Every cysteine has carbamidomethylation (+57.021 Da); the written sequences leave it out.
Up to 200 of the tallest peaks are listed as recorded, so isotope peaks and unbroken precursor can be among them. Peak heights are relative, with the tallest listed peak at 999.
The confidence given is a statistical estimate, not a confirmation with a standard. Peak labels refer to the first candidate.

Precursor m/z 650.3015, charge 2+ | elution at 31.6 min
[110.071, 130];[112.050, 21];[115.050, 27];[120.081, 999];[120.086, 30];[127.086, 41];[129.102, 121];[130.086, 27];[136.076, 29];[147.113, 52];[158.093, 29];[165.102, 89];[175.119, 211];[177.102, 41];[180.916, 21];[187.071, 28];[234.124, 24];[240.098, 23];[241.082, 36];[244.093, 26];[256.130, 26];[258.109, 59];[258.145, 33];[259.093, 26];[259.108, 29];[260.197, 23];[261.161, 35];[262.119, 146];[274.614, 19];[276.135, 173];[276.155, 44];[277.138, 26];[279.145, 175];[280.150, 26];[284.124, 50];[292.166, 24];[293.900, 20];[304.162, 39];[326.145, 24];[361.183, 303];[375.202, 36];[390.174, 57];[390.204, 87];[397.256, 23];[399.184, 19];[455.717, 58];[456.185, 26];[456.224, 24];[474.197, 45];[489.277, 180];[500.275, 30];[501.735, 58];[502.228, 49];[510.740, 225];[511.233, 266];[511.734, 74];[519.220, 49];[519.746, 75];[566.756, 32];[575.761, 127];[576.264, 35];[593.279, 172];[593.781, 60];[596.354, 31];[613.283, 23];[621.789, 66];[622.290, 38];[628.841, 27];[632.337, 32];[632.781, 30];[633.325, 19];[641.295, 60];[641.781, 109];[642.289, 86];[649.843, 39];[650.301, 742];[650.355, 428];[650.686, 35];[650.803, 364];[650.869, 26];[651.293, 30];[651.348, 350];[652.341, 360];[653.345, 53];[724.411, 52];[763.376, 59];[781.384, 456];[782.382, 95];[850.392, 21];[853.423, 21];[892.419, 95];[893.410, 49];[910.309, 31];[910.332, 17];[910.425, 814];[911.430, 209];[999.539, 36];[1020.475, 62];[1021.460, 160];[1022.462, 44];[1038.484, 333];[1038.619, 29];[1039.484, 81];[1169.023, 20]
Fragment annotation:
y_1: 175.12
y_2: 304.16
y_3: 361.18
y_4: 489.28
y_5: 652.34
y_6: 781.38
y_7: 910.43
y_7^2: 455.72
y_8: 1038.48
y_8^2: 519.75
y_9^2: 593.28
y_10^2: 621.79
b_2: 115.05
b_3: 262.12
b_4: 390.17
b_5: 519.22
y_1-17: 158.09
y_6-18: 763.38
y_7-18: 892.42
y_8-18: 1020.48
y_8-17: 1021.46
y_8-18^2: 510.74
y_8-17^2: 511.23
y_10-17^2: 613.28
a_3: 234.12
prec-18^2: 641.30
prec^2: 650.30
int(GE): 187.07
int(QE-18): 240.10
int(EE-18): 241.08
int(QE): 258.11
int(EE): 259.09
int(FQ): 276.14
int(YK): 292.17
immonium F: 120.08
immonium Y: 136.08
int(FQ) isotope: 277.14
y_8-17^2 isotope: 511.73
y_9^2 isotope: 593.78
y_10^2 isotope: 622.29
prec^2 isotope: 650.80
y_5 isotope: 653.35
y_6 isotope: 782.38
y_7 isotope: 911.43
y_8-17 isotope: 1022.46
y_8 isotope: 1039.48
Top hit: GGFQEEYKGER - 99%
Mods: none; Molecular formula: C56H82N16O20; Monoisotopic mass: 1298.5891 Da; Precursor error: -0.5 ppm; Explained intensity: 70%; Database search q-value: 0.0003; Observed mass: 1298.588 Da; Order taken from the database: none

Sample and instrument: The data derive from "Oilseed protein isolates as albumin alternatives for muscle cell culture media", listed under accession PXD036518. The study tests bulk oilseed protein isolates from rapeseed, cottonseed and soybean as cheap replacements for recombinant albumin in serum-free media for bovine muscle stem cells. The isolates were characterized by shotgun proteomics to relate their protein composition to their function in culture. Recorded for this sample: organism: Brassica napus; material: rapeseed protein isolate; extract: alkaline extraction, acid precipitation, soluble at pH 7.2, ultrafiltration 3 kDa. For digestion, trypsin was used. The fragmentation method was HCD, and the measurements were made on Orbitrap Exploris 480.